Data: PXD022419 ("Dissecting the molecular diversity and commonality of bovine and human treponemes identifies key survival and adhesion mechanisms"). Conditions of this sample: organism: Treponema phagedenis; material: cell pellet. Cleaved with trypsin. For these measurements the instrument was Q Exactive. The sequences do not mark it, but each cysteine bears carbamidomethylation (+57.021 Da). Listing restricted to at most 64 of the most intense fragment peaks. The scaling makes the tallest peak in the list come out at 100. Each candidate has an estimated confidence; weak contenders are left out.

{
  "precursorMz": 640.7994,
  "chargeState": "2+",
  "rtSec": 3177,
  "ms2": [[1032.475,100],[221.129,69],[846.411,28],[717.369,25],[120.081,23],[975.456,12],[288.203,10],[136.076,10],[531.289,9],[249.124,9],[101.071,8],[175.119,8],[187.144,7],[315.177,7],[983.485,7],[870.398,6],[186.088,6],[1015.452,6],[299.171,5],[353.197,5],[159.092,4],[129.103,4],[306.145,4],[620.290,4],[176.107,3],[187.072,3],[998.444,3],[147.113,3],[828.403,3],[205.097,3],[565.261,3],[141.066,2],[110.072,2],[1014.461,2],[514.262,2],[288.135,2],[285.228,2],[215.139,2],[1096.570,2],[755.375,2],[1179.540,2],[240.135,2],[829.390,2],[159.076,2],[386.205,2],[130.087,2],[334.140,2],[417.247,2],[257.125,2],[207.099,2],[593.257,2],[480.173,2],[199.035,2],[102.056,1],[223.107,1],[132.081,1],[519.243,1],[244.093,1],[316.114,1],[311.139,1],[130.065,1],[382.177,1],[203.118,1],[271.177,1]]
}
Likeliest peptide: TFGEEWNELR (very high)
Modifications: none
Elemental formula: C57H81N15O19
Theoretical neutral mass: 1279.5833 Da
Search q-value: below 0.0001
Neutral mass: 1279.584 Da
Peak labels: 175.119 [y1]; 288.203 [y2]; 417.247 [y3]; 531.289 [y4]; 717.369 [y5]; 846.411 [y6]; 975.456 [y7]; 1032.475 [y8]; 1179.540 [y9]; 249.124 [b2]; 306.145 [b3]; 271.177 [y2-NH3]; 514.262 [y4-NH3]; 828.403 [y6-H2O]; 829.390 [y6-NH3]; 1014.461 [y8-H2O]; 1015.452 [y8-NH3]; 288.135 [b3-H2O]; 221.129 [a2]; 159.076 [int. GE-CO]; 187.072 [int. GE]; 205.097 [int. FG]; 244.093 [int. NE]; 316.114 [int. GEE]; 334.140 [int. FGE]; 102.056 [immonium E]; 120.081 [immonium F]; 159.092 [immonium W]
Apparently also in the isolation window: NAILDSNYLMK (2+), giving 147.113 [y1]; 186.088 [b2]; 299.171 [b3]; 755.375 [y6]; 870.398 [y7]; 983.485 [y8]; 1096.570 [y9]